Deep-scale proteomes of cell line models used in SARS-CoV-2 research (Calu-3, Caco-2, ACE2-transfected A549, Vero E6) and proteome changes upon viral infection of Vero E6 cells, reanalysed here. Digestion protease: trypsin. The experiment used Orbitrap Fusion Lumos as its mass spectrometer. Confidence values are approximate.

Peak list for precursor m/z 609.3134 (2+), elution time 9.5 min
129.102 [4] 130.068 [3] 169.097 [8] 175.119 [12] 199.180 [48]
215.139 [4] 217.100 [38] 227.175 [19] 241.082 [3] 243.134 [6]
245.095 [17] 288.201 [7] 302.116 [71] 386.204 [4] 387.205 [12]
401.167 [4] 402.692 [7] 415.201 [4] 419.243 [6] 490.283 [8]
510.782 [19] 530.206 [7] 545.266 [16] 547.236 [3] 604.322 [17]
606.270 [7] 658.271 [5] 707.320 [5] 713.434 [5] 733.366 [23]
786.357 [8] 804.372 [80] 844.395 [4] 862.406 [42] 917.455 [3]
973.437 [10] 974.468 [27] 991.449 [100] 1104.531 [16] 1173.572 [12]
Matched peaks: y1 (175.119), y2 (288.201), y3 (419.243), y4 (490.283), y5 (604.322), y6 (733.366), y7 (862.406), y8 (991.449), y9 (1104.531), b2 (227.175), y7-H2O (844.395), y8-H2O (973.437), a2 (199.180), int(LE-CO) (215.139), int(LE) (243.134)
Proposed peptides:
1) LLEEENAMLR: 99%
Modified residues: none | Molecular formula: C51H88N14O18S | Precursor mass error: +0.1 ppm | Cleavages seen: 9 of 9 | Neutral mass: 1216.612 Da